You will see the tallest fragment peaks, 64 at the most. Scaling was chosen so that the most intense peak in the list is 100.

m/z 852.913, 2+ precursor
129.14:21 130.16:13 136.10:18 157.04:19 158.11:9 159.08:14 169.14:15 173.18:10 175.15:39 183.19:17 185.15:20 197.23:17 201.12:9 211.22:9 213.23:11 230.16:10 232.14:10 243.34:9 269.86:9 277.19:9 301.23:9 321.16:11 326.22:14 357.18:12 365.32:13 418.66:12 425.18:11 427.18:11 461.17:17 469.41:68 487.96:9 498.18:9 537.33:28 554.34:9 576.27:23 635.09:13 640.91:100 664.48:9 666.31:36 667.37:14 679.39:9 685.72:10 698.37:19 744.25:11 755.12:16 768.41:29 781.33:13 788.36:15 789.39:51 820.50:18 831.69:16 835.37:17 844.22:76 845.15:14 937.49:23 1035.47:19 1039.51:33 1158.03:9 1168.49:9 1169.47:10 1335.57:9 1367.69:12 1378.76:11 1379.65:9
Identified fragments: y1 (175.15), y4 (537.33), y5 (666.31), y6 (781.33), y7 (937.49), y7++ (469.41), y10++ (640.91), y11++ (698.37), y12++ (755.12), b2 (197.23), b4 (425.18), b5 (554.34), b7 (768.41), b9 (1039.51), b10 (1168.49), b12 (1367.69), y1-H2O (157.04), y2-NH3 (321.16), y8-NH3 (1035.47), a2 (169.14), precursor-H2O++ (844.22), imm(Y) (136.10), y5 M+1 (667.37)
Proposed peptides:
  VPIDEVDRDEAQYR - 99%
Modified residues: none; Monoisotopic mass: 1703.8115 Da; Bonds covered: 10 of 13; Protein: Putative ESX-1 scaffolding and assembly protein SaeA (saeA, A0QNH4); Measured neutral mass: 1703.811 Da; Order taken from the database: V1-P2, V6-D7, A11-Q12

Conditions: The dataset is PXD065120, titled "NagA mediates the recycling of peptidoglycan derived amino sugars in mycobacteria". The sample material stems from Mycolicibacterium smegmatis. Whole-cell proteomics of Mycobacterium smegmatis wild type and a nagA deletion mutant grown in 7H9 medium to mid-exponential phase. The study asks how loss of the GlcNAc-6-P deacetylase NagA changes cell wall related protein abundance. Conditions of this sample: material: whole cells; medium: Middlebrook 7H9; time: mid-exponential phase (OD600 0.8); genotype: nagA deletion mutant. The protease here was trypsin. The instrument in this experiment was Orbitrap Fusion. The fragment scans are low resolution (about ±0.5 m/z).